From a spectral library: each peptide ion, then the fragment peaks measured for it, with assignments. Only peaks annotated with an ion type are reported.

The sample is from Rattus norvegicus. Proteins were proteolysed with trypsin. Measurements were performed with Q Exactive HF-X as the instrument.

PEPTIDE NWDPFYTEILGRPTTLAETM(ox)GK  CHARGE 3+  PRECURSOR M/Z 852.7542
245.130 / 31 internal-PF
273.130 / 100 a2
283.120 / 11 b2-H2O
284.100 / 72 b2-NH3
287.170 / 14 y3-CH4SO
301.130 / 72 b2
351.170 / 13 y3
388.220 / 15 y4-CH4SO
399.130 / 21 b3-NH3
408.190 / 12 internal-PFY
416.160 / 32 b3
452.220 / 21 y4
581.250 / 9 y5
588.300 / 9 y6-CH4SO
638.280 / 13 internal-PFYTE
639.330 / 8 y12++
652.290 / 8 y6
663.870 / 7 y13-CH4SO++
695.870 / 11 y13++
751.370 / 10 internal-PFYTEI
752.410 / 8 y14++
816.930 / 7 y15++
835.460 / 18 y16-CH4SO++
867.460 / 17 y16++
948.990 / 24 y17++
990.520 / 13 y18-CH4SO++
1000.530 / 12 y10-CH4SO
1022.530 / 11 y18++
1039.050 / 72 y19-CH4SO++
1064.530 / 11 y10
1071.050 / 48 y19++
1071.550 / 71 y19++ isotope
1096.570 / 20 y20-CH4SO++
1128.570 / 15 y20++
1277.650 / 12 y12
1326.730 / 9 y13-CH4SO
1390.730 / 7 y13
1669.920 / 6 y16-CH4SO
Posterior probability: 0.99